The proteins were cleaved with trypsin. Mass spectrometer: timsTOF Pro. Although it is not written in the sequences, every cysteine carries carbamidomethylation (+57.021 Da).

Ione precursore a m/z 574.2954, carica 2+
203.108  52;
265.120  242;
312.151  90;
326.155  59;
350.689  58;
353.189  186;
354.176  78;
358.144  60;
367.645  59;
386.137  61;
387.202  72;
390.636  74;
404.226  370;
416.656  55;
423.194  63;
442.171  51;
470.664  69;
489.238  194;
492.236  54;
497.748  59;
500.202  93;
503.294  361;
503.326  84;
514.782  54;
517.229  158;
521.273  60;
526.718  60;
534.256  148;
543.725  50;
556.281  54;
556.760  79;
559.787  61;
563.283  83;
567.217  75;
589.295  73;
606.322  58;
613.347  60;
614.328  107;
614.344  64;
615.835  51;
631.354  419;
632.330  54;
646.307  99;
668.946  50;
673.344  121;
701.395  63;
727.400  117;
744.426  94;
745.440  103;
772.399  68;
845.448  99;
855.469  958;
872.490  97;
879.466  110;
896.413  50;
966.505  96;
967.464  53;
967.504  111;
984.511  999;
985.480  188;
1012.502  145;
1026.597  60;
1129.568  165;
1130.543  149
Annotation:
y4 404.226
y5 503.294
y6 631.354
y8 855.469
y9 984.511
b4 517.229
y4-NH3 387.202
y6-H2O 613.347
y6-NH3 614.328
y9-H2O 966.505
b3-H2O 386.137
a2 265.120
a4 489.238
y9-H2O isotope 967.504
Shortlist: {"YEE(-h2o)LQVTAGR": "85%"}
PTMs: dehydration on E3 | Bond coverage: 5 of 9 | From protein: Keratin, type II cytoskeletal 6A (KRT6A, P02538) | Location: 360-369 | Protein's organism: Homo sapiens | Precursor neutral mass: 1146.576 Da